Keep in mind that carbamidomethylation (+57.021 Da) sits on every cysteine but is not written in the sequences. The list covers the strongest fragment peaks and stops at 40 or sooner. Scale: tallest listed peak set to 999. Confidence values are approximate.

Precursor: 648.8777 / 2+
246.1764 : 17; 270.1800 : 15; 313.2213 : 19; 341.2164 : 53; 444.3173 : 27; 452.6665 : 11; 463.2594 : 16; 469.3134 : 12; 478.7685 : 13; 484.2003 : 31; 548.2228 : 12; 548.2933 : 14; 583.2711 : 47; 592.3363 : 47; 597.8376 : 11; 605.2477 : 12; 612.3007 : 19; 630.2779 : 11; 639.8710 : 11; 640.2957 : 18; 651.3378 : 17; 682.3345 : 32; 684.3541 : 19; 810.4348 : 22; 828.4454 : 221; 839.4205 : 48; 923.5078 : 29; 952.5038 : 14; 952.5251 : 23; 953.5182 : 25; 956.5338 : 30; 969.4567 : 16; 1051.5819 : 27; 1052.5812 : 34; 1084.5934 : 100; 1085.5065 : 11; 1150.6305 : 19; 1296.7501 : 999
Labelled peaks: 1296.7501 = prec, 828.4454 = y8, 1084.5934 = y11, 341.2164 = b4, 583.2711 = int. PGDDVV, 592.3363 = y12^2, 1052.5812 = b11 M+1, 484.2003 = int. PGDDV, 956.5338 = y9, 444.3173 = y4, 1051.5819 = b11, 810.4348 = y8-H2O, 313.2213 = a4, 1150.6305 = b12, 246.1764 = y2, 270.1800 = b3, 952.5038 = b10, 478.7685 = y9^2, 469.3134 = b5, 639.8710 = prec-H2O^2
Best match: LVGAKPGDDVVVK
Probability: 99%
Lower-ranked matches: none
Modifications: none; Chemical formula: C58H101N15O18; Mass error: -3.1 ppm; Bond coverage: 9 of 12; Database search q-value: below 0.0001; Protein match: Trigger factor (tig, B8GX17); Protein positions: 210-222; Species: Caulobacter vibrioides; Precursor neutral mass: 1295.741 Da; Peptide ends: one end was not made by the enzyme

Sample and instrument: The sample was taken from Caulobacter vibrioides NA1000. Enzymatic digestion was performed using trypsin. Mass spectrometer: timsTOF Pro.